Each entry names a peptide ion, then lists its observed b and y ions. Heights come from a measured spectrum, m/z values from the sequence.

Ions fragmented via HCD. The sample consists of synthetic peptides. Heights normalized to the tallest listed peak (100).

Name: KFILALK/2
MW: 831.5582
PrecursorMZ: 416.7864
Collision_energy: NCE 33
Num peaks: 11
147.11 96 y1
260.20 59 y2
276.17 11 b2
331.23 61 y3
389.25 15 b3
444.32 59 y4
502.34 15 b4
557.40 74 y5
573.38 35 b5
686.46 7 b6
704.47 100 y6

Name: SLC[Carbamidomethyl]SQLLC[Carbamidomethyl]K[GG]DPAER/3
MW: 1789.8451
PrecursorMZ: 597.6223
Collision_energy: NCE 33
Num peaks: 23
175.12 18 y1
201.12 17 b2
236.63 3 y4^2+
294.14 1 y5^2+
304.16 3 y2
361.15 5 b3
375.20 4 y3
415.21 10 y6^2+
472.25 100 y4
495.23 11 y7^2+
551.77 5 y8^2+
576.24 1 b5
587.28 18 y5
608.31 2 y9^2+
672.34 1 y10^2+
689.33 2 b6
715.86 2 y11^2+
795.87 2 y12^2+
829.42 19 y6
989.45 22 y7
1102.53 15 y8
1215.61 7 y9
1343.67 1 y10

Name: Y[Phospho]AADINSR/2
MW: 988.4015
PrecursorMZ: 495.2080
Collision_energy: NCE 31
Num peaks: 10
175.12 6 y1
262.15 8 y2
315.07 47 b2
376.19 33 y3
386.11 8 b3
489.28 48 y4
501.14 8 b4
604.30 65 y5
675.34 100 y6
746.38 24 y7

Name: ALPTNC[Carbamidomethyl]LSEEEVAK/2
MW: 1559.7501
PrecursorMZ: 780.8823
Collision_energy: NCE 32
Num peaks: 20
147.11 12 y1
185.13 9 b2
218.15 23 y2
317.22 10 y3
446.26 9 y4
497.27 1 b5
532.75 2 y9^2+
575.30 9 y5
589.77 2 y10^2+
640.30 3 y11^2+
657.30 1 b6
688.82 100 y12^2+
704.35 8 y6
745.36 2 y13^2+
791.38 35 y7
904.46 17 y8
1064.49 15 y9
1178.54 23 y10
1279.58 14 y11
1376.64 12 y12

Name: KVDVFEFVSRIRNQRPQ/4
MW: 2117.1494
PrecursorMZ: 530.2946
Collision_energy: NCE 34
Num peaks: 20
147.08 32 y1
228.17 3 b2
244.13 5 y2
343.20 3 b3
467.60 10 y11^3+
510.61 2 y12^3+
528.29 3 y4
559.64 12 y13^3+
577.83 1 y9^2+
592.66 27 y14^3+
631.00 100 y15^3+
642.33 2 y5
664.03 86 y16^3+
700.90 4 y11^2+
718.38 2 b6
738.92 2 b12^2+
765.42 5 y12^2+
798.43 3 y6
838.95 7 y13^2+
888.49 2 y14^2+

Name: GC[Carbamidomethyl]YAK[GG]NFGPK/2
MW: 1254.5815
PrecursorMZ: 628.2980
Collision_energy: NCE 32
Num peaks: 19
147.11 6 y1
218.06 84 b2
244.17 20 y2
301.19 31 y3
381.12 21 b3
402.72 4 y6^2+
438.24 6 y7^2+
448.26 24 y4
452.16 6 b4
519.77 30 y8^2+
562.30 49 y5
599.79 19 y9^2+
694.30 5 b5
804.44 66 y6
808.34 1 b6
875.47 100 y7
955.41 2 b7
1012.43 2 b8
1038.54 86 y8

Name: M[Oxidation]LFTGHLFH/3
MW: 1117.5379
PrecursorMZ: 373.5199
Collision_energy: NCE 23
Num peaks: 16
156.08 25 y1
261.13 6 b2
277.15 13 y4^2+
303.15 11 y2
305.66 15 y5^2+
356.18 70 y6^2+
408.20 3 b3
416.23 22 y3
429.72 100 y7^2+
482.24 8 b8^2+
486.26 20 y8^2+
553.29 4 y4
566.26 3 b5
610.31 16 y5
711.36 13 y6
858.43 2 y7

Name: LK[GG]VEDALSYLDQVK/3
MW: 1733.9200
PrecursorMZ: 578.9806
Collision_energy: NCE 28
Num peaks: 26
147.11 4 y1
246.18 3 y2
301.68 2 y5^2+
350.19 1 b5^2+
356.23 5 b2
374.24 4 y3
383.21 9 y6^2+
385.71 7 b6^2+
426.73 7 y7^2+
442.25 3 b7^2+
455.30 3 b3
483.27 3 y8^2+
485.76 9 b8^2+
489.27 32 y4
567.30 2 b9^2+
584.34 3 b4
602.35 66 y5
681.35 5 b11^2+
699.37 11 b5
765.41 49 y6
770.40 97 b6
852.45 100 y7
883.49 24 b7
965.53 4 y8
970.52 13 b8
1133.58 6 b9